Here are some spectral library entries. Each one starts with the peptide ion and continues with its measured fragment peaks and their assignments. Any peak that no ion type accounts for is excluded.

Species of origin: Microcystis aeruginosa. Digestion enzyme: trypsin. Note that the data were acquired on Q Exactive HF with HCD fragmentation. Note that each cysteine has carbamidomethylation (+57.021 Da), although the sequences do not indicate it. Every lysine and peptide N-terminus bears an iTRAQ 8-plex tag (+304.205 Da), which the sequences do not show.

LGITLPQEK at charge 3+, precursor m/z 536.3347
101.071	79	Imm-Q
198.123	210	PQ-CO internal
226.118	561	PQ internal
305.210	295	tag ion
345.705	205	y3-H2O++
355.160	102	PQE internal
390.297	111	a1+
394.725	231	y4-NH3++
403.238	389	y4++
418.294	773	b1+
451.315	585	y1+
475.316	999	b2+
560.405	189	a3+
562.345	157	y2-H2O+
580.359	395	y2+
588.399	500	b3+
671.437	740	b4-H2O+
689.448	447	b4+
691.386	246	y3-NH3+
708.420	104	y3+
784.518	84	b5-H2O+
802.529	88	b5+
805.468	347	y4+
Match confidence: near certain, 99%